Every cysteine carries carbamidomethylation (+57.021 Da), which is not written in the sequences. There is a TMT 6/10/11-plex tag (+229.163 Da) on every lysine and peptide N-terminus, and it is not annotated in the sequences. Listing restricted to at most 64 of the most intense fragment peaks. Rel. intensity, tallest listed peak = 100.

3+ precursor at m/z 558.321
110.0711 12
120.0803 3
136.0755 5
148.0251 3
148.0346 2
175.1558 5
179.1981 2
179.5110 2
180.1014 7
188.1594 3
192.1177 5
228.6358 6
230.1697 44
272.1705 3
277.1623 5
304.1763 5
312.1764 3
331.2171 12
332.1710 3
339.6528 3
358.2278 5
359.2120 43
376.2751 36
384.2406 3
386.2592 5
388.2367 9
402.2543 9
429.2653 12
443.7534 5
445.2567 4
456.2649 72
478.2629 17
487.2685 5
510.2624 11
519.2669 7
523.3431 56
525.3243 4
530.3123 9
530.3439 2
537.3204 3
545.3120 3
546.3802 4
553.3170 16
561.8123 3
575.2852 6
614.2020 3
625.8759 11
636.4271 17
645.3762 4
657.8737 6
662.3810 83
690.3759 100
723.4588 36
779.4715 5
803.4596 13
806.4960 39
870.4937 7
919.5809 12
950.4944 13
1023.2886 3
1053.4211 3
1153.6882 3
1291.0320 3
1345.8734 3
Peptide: EPPHLM(+15.99)SIFK
Chance of being right: 99%
Theoretical neutral mass: 1671.9424 Da; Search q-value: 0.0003; Source protein: Villin-1 (Vil1, Q62468); Location: 484-493; Observed mass: 1671.941 Da; Residues the ladder does not order: none
Peaks accounted for:
m/z 110.0711: immonium H
m/z 120.0803: immonium F
m/z 230.1697: intact tag
m/z 331.2171: a1+
m/z 332.1710: int PPH
m/z 359.2120: b1+
m/z 376.2751: y1+
m/z 445.2567: int PPHL
m/z 456.2649: b2+
m/z 510.2624: b7-H2O++
m/z 519.2669: b7++
m/z 523.3431: y2+
m/z 525.3243: a3+
m/z 553.3170: b3+
m/z 625.8759: y9-CH4SO++
m/z 636.4271: y3+
m/z 657.8737: y9++
m/z 662.3810: a4+
m/z 690.3759: b4+
m/z 723.4588: y4+
m/z 803.4596: b5+
m/z 806.4960: y5-CH4SO+
m/z 870.4937: y5+
m/z 919.5809: y6-CH4SO+
m/z 950.4944: b6+
m/z 1153.6882: y8-CH4SO+

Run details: Taxonomy: Mus musculus. Protease used: trypsin. The mass spectrometer was Orbitrap Fusion Lumos.